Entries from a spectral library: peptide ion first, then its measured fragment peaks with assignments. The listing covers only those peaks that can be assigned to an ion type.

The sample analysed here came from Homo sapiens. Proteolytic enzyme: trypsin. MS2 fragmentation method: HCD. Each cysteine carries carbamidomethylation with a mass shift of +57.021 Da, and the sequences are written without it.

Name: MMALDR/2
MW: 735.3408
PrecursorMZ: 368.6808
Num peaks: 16
158.09 3 y1-NH3
175.09 1 int(MA-CO)
175.12 31 y1
203.09 3 int(MA)
229.12 1 int(LD)
235.10 26 a2
263.09 8 b2
273.12 8 y2-NH3
290.15 4 y2
334.13 1 b3
386.21 3 y3-NH3
403.23 15 y3
457.25 3 y4-NH3
474.27 100 y4
588.28 3 y5-NH3
605.31 65 y5
Probability correct: 0.99

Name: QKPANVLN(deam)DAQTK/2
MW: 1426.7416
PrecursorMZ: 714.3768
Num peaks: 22
129.10 43 y1-H2O
147.11 8 y1
239.15 68 b2-H2O
240.13 50 b2-NH3
248.16 9 y2
257.16 4 b2
283.14 7 int(PAN)
354.21 7 b3
382.21 8 int(PANV)
447.26 10 y4
562.28 19 y5
586.30 29 y11 2+
650.36 11 y12 2+
677.31 36 y6
705.38 36 parent-H2O 2+
705.87 35 parent-NH3 2+
790.40 22 y7
889.47 5 y8
1003.52 12 y9
1052.56 6 b10
1074.56 9 y10
1171.59 100 y11
Probability correct: 0.99